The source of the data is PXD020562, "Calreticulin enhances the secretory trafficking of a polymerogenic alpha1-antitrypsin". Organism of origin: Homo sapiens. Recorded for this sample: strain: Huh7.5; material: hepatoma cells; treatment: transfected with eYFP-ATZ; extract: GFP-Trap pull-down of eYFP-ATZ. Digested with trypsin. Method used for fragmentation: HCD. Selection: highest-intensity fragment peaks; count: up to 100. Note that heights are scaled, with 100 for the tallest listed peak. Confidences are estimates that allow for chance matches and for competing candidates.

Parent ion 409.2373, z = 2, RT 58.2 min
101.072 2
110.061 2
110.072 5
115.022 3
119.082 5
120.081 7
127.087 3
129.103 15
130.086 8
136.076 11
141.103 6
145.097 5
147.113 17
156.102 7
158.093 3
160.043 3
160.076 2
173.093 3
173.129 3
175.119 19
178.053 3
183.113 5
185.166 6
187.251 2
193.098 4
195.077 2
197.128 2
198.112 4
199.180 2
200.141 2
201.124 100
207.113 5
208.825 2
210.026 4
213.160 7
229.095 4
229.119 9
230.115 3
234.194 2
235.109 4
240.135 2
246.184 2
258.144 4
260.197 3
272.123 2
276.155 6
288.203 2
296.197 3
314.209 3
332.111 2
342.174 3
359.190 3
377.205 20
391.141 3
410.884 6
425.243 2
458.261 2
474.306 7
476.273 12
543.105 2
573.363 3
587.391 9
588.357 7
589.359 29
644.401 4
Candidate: DILVTEK [0.95]
Elemental formula: C36H64N8O13 | Theoretical neutral mass: 816.4593 Da | Precursor error: +0.9 ppm | Explained intensity: 54% | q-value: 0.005 | Organism: Homo sapiens | Residues whose order the peaks leave open: D1-I2
Explained peaks: {"y1": 147.113, "y2": 276.155, "y3": 377.205, "y4": 476.273, "y5": 589.359, "b2": 229.119, "y1-H2O": 129.103, "y1-NH3": 130.086, "y2-H2O": 258.144, "y3-H2O": 359.190, "y4-H2O": 458.261, "a2": 201.124, "a3": 314.209, "internal LV-CO": 185.166, "internal LV": 213.160}